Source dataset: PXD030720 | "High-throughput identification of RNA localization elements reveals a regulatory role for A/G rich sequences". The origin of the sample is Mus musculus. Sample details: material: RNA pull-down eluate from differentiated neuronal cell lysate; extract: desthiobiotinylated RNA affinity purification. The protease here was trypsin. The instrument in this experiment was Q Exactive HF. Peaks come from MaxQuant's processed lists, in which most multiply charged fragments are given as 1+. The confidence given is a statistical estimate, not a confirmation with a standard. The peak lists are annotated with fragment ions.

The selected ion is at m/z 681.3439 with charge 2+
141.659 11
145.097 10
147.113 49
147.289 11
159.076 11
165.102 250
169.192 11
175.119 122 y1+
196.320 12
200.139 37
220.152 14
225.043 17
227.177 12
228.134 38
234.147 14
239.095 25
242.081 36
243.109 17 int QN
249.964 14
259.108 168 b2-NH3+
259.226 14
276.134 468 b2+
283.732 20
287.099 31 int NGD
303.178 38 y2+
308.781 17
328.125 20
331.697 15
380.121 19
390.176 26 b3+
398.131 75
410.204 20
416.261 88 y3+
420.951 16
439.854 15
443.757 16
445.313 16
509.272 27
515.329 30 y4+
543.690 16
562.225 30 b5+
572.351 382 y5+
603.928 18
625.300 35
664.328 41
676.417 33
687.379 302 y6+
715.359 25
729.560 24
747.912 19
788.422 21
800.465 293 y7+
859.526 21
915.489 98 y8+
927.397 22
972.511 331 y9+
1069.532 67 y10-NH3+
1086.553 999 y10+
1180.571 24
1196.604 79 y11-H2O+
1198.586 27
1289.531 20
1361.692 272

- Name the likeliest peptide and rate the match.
  FQNGDIDGVLQR (0.99)

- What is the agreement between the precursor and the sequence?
  m/z calculated: 681.3440. Resulting error: -0.2 ppm.